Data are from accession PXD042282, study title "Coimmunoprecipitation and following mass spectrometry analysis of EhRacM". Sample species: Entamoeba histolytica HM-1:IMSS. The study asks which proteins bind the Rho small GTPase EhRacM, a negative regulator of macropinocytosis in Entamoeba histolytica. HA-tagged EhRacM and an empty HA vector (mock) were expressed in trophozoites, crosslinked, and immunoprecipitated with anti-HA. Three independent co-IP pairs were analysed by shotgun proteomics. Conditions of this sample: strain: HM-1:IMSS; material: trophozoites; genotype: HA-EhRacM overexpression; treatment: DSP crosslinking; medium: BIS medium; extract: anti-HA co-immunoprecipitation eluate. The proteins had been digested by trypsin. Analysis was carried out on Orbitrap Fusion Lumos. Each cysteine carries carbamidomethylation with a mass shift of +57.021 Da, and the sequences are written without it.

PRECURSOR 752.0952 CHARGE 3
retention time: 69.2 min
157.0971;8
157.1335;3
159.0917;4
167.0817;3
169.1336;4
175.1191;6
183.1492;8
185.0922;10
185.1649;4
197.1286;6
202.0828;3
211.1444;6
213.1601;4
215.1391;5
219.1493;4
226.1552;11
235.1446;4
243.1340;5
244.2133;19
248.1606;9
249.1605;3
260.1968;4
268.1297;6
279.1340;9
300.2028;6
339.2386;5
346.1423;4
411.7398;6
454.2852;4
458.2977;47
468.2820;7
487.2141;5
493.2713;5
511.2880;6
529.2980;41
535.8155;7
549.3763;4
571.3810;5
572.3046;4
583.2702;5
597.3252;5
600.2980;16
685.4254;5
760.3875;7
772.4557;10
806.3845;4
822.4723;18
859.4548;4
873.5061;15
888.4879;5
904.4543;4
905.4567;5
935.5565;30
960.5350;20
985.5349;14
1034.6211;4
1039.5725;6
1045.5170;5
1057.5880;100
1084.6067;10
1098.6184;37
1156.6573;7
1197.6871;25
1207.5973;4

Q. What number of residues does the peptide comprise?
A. Number of residues: 21.

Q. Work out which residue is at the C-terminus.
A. The residue is lysine (K).

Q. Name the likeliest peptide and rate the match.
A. LPKPIGSELYVPSTSNLPLTK (prob. 99%)

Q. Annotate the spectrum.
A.
157.0971 → int. PS-CO
167.0817 → int. PS-H2O
169.1336 → int. VP-CO
183.1492 → a2
185.0922 → int. PS
197.1286 → int. VP
202.0828 → int. SN
211.1444 → b2
215.1391 → int. LT
226.1552 → int. PK
243.1340 → int. EL
248.1606 → y2
339.2386 → b3
411.7398 → b8 2+
458.2977 → y4
468.2820 → b9 2+
487.2141 → int. PSTSN
529.2980 → y10 2+
549.3763 → b5
571.3810 → y5
597.3252 → int. PIGSEL
600.2980 → int. PSTSNL
685.4254 → y6
772.4557 → y7
822.4723 → b8
873.5061 → y8
935.5565 → b9
960.5350 → y9
1039.5725 → y10-H2O
1057.5880 → y10
1098.6184 → b10
1156.6573 → y11
1197.6871 → b11

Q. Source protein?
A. Uncharacterized protein (EHI_167700, C4M7Z1), residues 107 to 127.

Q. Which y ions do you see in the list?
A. y2, y4, y5, y6, y7, y8, y9, y10 and y11.